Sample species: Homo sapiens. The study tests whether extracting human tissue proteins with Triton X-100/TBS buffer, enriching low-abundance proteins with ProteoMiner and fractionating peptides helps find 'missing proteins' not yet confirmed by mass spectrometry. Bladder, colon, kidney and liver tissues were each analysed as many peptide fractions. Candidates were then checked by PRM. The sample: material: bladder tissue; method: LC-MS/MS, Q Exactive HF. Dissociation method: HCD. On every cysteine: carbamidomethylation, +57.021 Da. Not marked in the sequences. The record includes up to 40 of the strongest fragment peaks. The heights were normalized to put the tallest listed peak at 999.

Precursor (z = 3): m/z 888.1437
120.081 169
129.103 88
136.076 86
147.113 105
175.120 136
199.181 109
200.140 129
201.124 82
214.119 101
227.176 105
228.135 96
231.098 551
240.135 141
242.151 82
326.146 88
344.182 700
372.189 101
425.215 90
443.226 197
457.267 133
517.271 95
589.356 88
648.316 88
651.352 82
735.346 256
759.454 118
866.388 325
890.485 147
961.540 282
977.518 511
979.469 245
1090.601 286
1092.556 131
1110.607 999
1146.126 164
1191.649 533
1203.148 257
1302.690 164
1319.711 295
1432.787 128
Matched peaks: 1110.61 = y20²⁺ | 866.39 = y7 | 961.54 = y17²⁺ | 1203.15 = y22²⁺ | 735.35 = y6 | 979.47 = y8 | 443.23 = b5 | 1146.13 = y21²⁺ | 240.14 = b3-H2O | 175.12 = y1 | 1092.56 = y9 | 199.18 = internal-LL-CO | 227.18 = internal-LL | 372.19 = b4 | 214.12 = internal-VN | 517.27 = y4 | 425.22 = b5-H2O | 648.32 = y5
Peptide: ASVNAPSNPPRPAIVVLLMSMVNER [probable]
PTMs: none | Molecular formula: C115H196N34O34S2 | Theoretical neutral mass: 2661.4095 Da | Precursor error: -0.1 ppm | Share of listed intensity explained: 45% | Measured neutral mass: 2661.409 Da
Probably mixed in: TELLQTLSSDVSELLK (2+), giving 147.11 = y1 | 231.10 = b2 | 344.18 = b3 | 457.27 = b4 | 589.36 = y5 | 890.49 = y8 | 977.52 = y9 | 1090.60 = y10 | 1191.65 = y11 | 1319.71 = y12 | 1432.79 = y13